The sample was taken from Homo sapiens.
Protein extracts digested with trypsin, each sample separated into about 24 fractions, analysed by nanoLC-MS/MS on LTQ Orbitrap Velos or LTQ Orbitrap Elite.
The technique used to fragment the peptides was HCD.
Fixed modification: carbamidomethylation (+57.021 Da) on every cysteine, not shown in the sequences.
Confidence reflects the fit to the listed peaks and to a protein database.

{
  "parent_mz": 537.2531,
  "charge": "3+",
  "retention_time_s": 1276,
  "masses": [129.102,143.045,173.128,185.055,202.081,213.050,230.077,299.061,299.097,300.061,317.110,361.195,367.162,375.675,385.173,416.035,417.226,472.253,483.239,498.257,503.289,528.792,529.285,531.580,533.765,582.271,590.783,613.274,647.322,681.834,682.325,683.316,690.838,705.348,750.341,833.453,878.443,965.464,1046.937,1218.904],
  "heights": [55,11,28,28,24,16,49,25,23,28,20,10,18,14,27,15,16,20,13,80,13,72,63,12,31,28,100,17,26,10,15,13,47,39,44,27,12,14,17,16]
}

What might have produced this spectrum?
{"DNSINTSKHDHRW": "high, 99%"}

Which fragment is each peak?
y2 at 361.195, y3 at 498.257, y4 at 613.274, y5 at 750.341, y5++ at 375.675, y6 at 878.443, y7 at 965.464, y7++ at 483.239, y8++ at 533.765, y9++ at 590.783, y10++ at 647.322, y11++ at 690.838, b2 at 230.077, b3 at 317.110, y5-NH3++ at 367.162, y9-NH3++ at 582.271, y11-H2O++ at 681.834, y11-NH3++ at 682.325, b2-NH3 at 213.050, b3-H2O at 299.097, a2 at 202.081, parent-NH3+++ at 531.580